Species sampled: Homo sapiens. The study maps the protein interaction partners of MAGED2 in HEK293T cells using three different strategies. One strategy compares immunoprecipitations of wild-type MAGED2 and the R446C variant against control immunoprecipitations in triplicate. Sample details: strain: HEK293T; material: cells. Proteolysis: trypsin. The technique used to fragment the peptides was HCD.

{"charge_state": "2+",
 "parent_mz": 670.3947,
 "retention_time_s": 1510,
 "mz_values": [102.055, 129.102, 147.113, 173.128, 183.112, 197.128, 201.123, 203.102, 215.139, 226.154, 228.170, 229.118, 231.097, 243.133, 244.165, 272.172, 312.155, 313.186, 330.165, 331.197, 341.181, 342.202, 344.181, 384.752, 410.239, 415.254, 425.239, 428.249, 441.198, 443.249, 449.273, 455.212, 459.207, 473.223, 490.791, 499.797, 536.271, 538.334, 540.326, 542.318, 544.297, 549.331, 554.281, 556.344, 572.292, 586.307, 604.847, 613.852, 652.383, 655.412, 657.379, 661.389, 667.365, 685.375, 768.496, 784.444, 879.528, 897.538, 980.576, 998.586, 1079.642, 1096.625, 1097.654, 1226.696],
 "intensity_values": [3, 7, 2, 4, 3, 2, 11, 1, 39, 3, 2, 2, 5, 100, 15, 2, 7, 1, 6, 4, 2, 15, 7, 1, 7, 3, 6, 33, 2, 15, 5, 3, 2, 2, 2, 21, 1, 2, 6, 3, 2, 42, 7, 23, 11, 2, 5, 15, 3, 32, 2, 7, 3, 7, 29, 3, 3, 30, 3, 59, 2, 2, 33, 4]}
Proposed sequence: LEVTEIVKPSPK (high)
Formula: C61H106N14O19 | Error: -0.8 ppm | Backbone bonds with an ion: 11 of 11 | Protein's organism: Homo sapiens | Order not fixed by the main ion series: none
Annotated peaks: {"147.113": "y1", "244.165": "y2", "331.197": "y3", "428.249": "y4", "556.344": "y5", "655.412": "y6", "768.496": "y7", "384.752": "y7^2", "897.538": "y8", "449.273": "y8^2", "998.586": "y9", "499.797": "y9^2", "1097.654": "y10", "549.331": "y10^2", "1226.696": "y11", "613.852": "y11^2", "243.133": "b2", "342.202": "b3", "443.249": "b4", "572.292": "b5", "685.375": "b6", "784.444": "b7", "1096.625": "b10", "129.102": "y1-H2O", "226.154": "y2-H2O", "313.186": "y3-H2O", "410.239": "y4-H2O", "538.334": "y5-H2O", "879.528": "y8-H2O", "980.576": "y9-H2O", "490.791": "y9-H2O^2", "1079.642": "y10-H2O", "540.326": "y10-H2O^2", "604.847": "y11-H2O^2", "425.239": "b4-H2O", "554.281": "b5-H2O", "667.365": "b6-H2O", "215.139": "a2", "415.254": "a4", "544.297": "a5", "657.379": "a6", "661.389": "p-H2O^2", "173.128": "int. VT-CO", "183.112": "int. VT-H2O", "201.123": "int. VT", "203.102": "int. TE-CO", "228.170": "int. VK", "229.118": "int. EV", "231.097": "int. TE", "312.155": "int. EVT-H2O", "330.165": "int. EVT", "344.181": "int. TEI", "459.207": "int. EVTE", "102.055": "imm. E"}